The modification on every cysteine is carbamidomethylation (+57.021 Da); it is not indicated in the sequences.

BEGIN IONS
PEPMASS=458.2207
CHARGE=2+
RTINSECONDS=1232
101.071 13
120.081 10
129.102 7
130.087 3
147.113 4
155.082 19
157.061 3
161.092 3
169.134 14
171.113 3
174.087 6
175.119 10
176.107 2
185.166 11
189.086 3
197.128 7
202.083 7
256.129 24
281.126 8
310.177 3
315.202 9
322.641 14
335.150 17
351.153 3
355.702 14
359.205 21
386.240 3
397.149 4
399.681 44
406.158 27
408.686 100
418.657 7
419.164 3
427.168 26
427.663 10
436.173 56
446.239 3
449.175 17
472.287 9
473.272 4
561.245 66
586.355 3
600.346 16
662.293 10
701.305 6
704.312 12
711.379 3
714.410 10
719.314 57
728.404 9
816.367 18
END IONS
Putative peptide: VPGTPECR
Estimated confidence: near certain, 99%
Precursor mass error: -1.3 ppm
Intensity explained: 55%
Source protein: Hexokinase (HXK, Q969A8)
Position in protein: 240-247
Taxon: Toxoplasma gondii
Residues the ladder does not order: P5-E6
Ions assigned: 175.119 -> y1 | 335.150 -> y2 | 561.245 -> y4 | 281.126 -> y4++ | 662.293 -> y5 | 719.314 -> y6 | 816.367 -> y7 | 408.686 -> y7++ | 197.128 -> b2 | 322.641 -> y5-H2O++ | 701.305 -> y6-H2O | 351.153 -> y6-H2O++ | 399.681 -> y7-H2O++ | 169.134 -> a2 | 155.082 -> internal PG | 256.129 -> internal PGT
Probable second peptide in the scan: TSQQLPSR [z=2] - 189.086 -> b2 | 359.205 -> y3 | 472.287 -> y4 | 600.346 -> y5 | 728.404 -> y6

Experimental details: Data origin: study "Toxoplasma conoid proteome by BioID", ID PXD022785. The sample analysed here came from Toxoplasma gondii RH. About 2 billion tachyzoites given 150 µM biotin for 24 h, lysed in RIPA, streptavidin magnetic bead enrichment, on-bead trypsin digestion, C18 desalting; nano-UPLC C18 30-min gradient, Q Exactive DDA top-20 HCD, positive mode. The sample: strain: RH Δku80 TATi; material: tachyzoites; treatment: biotin; dose: 150 µM; time: 24 h; medium: ED1 medium in human foreskin fibroblasts; extract: streptavidin pulldown. Digestion enzyme: trypsin. Source instrument: Q Exactive.